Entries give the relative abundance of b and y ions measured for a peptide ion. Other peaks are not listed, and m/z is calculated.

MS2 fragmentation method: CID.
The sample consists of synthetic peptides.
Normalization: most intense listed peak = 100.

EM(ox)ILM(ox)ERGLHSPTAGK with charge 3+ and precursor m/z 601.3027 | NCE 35
204.134 3 y2
275.171 2 y3
277.085 7 b2
349.185 19 y7(2+)
376.219 2 y4
390.169 6 b3
405.727 2 y8(2+)
434.238 5 y9(2+)
468.220 2 b7(2+)
473.272 26 y5
496.731 4 b8(2+)
503.253 11 b4
512.288 72 y10(2+)
560.304 48 y6
576.810 49 y11(2+)
621.802 9 b10(2+)
650.289 63 b5
650.327 63 y12(2+)
665.318 7 b11(2+)
697.363 34 y7
706.869 100 y13(2+)
763.411 65 y14(2+)
764.368 63 b13(2+)
779.331 11 b6
799.887 7 b14(2+)
810.447 9 y8
828.398 32 b15(2+)
836.929 4 y15(2+)
867.468 3 y9
935.432 1 b7
992.454 1 b8
1023.569 3 y10
1105.538 3 b9
1299.647 1 y12
1329.629 1 b11

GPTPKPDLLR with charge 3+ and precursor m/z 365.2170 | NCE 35
155.081 29 b2
175.119 11 y1
201.147 6 y3(2+)
256.129 16 b3
288.203 10 y2
307.187 4 y5(2+)
347.182 18 b7(2+)
353.182 14 b4
371.235 2 y6(2+)
401.287 4 y3
403.724 1 b8(2+)
419.761 100 y7(2+)
460.266 1 b9(2+)
470.285 86 y8(2+)
481.277 3 b5
516.314 5 y4
518.811 2 y9(2+)
578.330 1 b6
613.367 4 y5
693.357 1 b7
838.515 1 y7

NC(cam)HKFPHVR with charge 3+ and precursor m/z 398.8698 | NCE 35
175.119 7 y1
206.127 11 y3(2+)
206.574 11 b3(2+)
254.653 47 y4(2+)
274.187 12 y2
275.081 15 b2
328.187 24 y5(2+)
344.155 16 b5(2+)
392.235 15 y6(2+)
411.246 16 y3
412.140 7 b3
460.764 100 y7(2+)
461.211 100 b7(2+)
508.299 48 y4
510.745 7 b8(2+)
540.235 14 b4
540.780 14 y8(2+)
655.367 13 y5
687.303 6 b5
783.462 1 y6
784.356 1 b6
921.415 1 b7

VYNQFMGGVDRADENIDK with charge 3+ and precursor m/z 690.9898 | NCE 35
245.137 1 y4(2+)
262.140 1 y2
263.139 5 b2
367.172 1 y6(2+)
375.224 1 y3
377.182 2 b3
480.741 1 y8(2+)
489.267 1 y4
505.241 3 b4
538.254 2 y9(2+)
587.789 1 y10(2+)
616.299 4 y11(2+)
618.309 3 y5
634.298 2 b11(2+)
644.810 10 y12(2+)
652.309 5 b5
669.817 3 b12(2+)
710.330 21 y13(2+)
727.330 1 b13(2+)
733.336 1 y6
783.865 35 y14(2+)
804.373 1 y7
840.371 1 b7
847.894 17 y15(2+)
848.873 4 b15(2+)
897.392 3 b8
904.915 100 y16(2+)
905.415 100 b16(2+)
960.474 1 y8
962.928 1 b17(2+)
986.447 13 y17(2+)
996.461 1 b9
1075.501 1 y9
1111.488 1 b10
1174.570 1 y10
1231.591 1 y11
1267.589 1 b11
1288.613 1 y12
1419.653 1 y13
1453.653 1 b13
1696.738 1 b15

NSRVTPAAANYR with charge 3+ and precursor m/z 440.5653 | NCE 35
175.119 2 y1
179.595 1 b3(2+)
202.082 1 b2
226.616 1 y3(2+)
229.130 1 b4(2+)
262.135 10 y4(2+)
279.653 16 b5(2+)
297.653 41 y5(2+)
328.180 11 b6(2+)
333.172 2 y6(2+)
338.182 10 y2
358.183 3 b3
363.698 81 b7(2+)
381.698 96 y7(2+)
399.217 100 b8(2+)
432.222 11 y8(2+)
434.735 36 b9(2+)
452.225 46 y3
457.252 5 b4
491.757 9 b10(2+)
523.262 81 y4
558.299 58 b5
573.289 3 b11(2+)
594.299 57 y5
603.323 3 y11(2+)
655.352 1 b6
665.337 12 y6
726.389 22 b7
762.389 16 y7
797.426 9 b8
863.437 1 y8
868.464 1 b9
982.506 1 b10

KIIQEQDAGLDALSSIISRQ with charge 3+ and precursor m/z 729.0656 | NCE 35
242.168 2 b4(2+)
242.186 2 b2
252.150 1 y4(2+)
303.178 17 y2
306.689 1 b5(2+)
355.270 5 b3
390.210 28 y3
395.725 1 y7(2+)
428.232 1 b7(2+)
452.267 1 y8(2+)
463.751 1 b8(2+)
483.329 4 b4
492.261 1 b9(2+)
503.294 45 y4
545.299 1 y10(2+)
606.317 6 b11(2+)
612.372 8 b5
616.378 10 y5
630.351 6 y12(2+)
641.836 24 b12(2+)
665.870 3 y13(2+)
698.378 20 b13(2+)
703.410 15 y6
723.383 1 y14(2+)
740.430 2 b6
741.894 6 b14(2+)
785.410 8 b15(2+)
787.413 2 y15(2+)
790.442 13 y7
841.952 50 b16(2+)
855.457 4 b7
898.494 70 b17(2+)
903.526 7 y8
926.494 2 b8
942.010 85 b18(2+)
972.505 2 y18(2+)
974.563 3 y9
983.516 4 b9
1020.060 100 b19(2+)
1029.047 4 y19(2+)
1089.590 1 y10
1096.600 2 b10
1202.674 1 y11
1211.627 2 b11
1259.695 1 y12
1282.664 1 b12
1395.748 1 b13
1445.759 1 y14
1795.980 1 b17

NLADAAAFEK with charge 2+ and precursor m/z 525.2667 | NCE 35
147.113 1 y1
228.134 29 b2
276.155 1 y2
283.153 1 y5(2+)
299.171 13 b3
376.185 1 y7(2+)
411.703 1 y8(2+)
414.198 5 b4
423.224 4 y3
468.245 6 y9(2+)
485.235 4 b5
494.261 6 y4
556.273 2 b6
565.298 8 y5
627.310 2 b7
636.335 8 y6
751.362 34 y7
774.378 1 b8
822.399 100 y8
903.421 2 b9
935.483 1 y9